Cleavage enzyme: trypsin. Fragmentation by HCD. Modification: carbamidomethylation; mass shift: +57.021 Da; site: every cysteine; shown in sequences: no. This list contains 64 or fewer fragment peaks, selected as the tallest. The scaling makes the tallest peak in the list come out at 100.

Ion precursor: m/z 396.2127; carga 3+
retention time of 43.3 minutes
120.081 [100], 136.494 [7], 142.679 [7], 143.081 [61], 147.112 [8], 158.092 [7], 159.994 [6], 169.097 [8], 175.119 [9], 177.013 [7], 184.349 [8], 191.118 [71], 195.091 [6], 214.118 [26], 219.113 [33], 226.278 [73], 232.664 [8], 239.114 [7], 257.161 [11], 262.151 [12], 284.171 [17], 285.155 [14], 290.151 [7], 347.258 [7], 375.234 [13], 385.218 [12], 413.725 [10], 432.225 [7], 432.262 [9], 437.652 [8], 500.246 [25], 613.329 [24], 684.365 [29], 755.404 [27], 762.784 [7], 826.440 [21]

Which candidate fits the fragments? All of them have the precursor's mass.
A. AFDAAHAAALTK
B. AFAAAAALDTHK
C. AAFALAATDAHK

B.

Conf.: almost certain, 99%
Annotated peaks: y1 = 147.112, y2 = 284.171, y3 = 385.218, y4 = 500.246, y5 = 613.329, y6 = 684.365, y7 = 755.404, y8 = 826.440, y8(2+) = 413.725, b2 = 219.113, b3 = 290.151, b5 = 432.225, a2 = 191.118, a3 = 262.151, internal-AA = 143.081, internal-AAA = 214.118, internal-TH = 239.114, internal-AAAA = 285.155, F immonium = 120.081